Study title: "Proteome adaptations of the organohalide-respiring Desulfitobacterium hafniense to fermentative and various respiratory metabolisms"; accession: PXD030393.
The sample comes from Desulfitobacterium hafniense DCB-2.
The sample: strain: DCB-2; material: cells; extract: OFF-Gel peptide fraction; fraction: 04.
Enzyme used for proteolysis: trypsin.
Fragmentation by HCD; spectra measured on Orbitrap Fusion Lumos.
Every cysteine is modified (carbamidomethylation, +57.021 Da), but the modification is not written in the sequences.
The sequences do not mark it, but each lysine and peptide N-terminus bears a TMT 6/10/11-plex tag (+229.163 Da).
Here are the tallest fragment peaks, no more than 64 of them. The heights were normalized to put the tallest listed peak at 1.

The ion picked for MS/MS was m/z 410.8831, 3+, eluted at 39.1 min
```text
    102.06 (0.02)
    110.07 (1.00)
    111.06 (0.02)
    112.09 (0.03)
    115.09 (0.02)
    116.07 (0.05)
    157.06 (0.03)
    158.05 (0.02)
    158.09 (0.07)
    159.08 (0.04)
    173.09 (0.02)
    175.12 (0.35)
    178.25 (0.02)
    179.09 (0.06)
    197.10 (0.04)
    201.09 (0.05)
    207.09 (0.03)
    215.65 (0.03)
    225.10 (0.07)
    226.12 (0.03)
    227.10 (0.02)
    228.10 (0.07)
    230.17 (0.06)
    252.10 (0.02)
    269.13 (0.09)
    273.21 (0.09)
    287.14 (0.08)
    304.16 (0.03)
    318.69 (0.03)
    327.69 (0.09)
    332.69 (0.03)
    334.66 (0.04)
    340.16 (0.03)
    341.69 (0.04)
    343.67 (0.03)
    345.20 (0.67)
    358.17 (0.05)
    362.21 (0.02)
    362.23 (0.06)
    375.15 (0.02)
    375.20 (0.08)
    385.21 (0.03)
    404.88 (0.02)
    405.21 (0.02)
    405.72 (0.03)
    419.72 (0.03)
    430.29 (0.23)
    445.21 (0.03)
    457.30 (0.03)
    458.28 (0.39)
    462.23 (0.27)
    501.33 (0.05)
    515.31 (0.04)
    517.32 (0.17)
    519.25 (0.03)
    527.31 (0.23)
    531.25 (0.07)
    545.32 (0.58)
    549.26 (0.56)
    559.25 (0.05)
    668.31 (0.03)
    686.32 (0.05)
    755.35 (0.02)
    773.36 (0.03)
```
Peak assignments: y1 +R (175.12); y2 +E (304.16); y3 +A (375.20); y4 +S (462.23); y5 +S (549.26); y6 +H (686.32); y6++ (343.67); y7 +S (773.36); b1 +D (345.20); b2 +I (458.28); b3 +S (545.32); b4++ +H (341.69); b5++ +S (385.21); y1-NH3 (158.09); y2-NH3 (287.14); y3-NH3 (358.17); y4-NH3 (445.21); y5-H2O (531.25); y6-H2O (668.31); y6-H2O++ (334.66); y7-H2O (755.35); b3-H2O (527.31); b4-H2O++ (332.69); b6-H2O++ (419.72); a2 (430.29); a3 (517.32); p-H2O+++ (404.88); internal SA (159.08); internal AE-CO (173.09); internal SH-CO (197.10); internal AE (201.09); internal SH-H2O (207.09); internal SH (225.10); internal SSAE (375.15); immonium E (102.06); immonium H (110.07); immonium R-NH3 (112.09); whole tag (230.17); p-H2O+++ M+1 (405.21)
Candidate sequences:
- DISHSSAER (high, 99%)
Formula: C47[13C]4H84N15[15N]O19; Precursor error: +5.8 ppm; Matched intensity: 84%; Backbone bonds with an ion: 8 of 8; Organism: Desulfitobacterium hafniense; Observed mass: 1229.627 Da; Order not fixed by the main ion series: none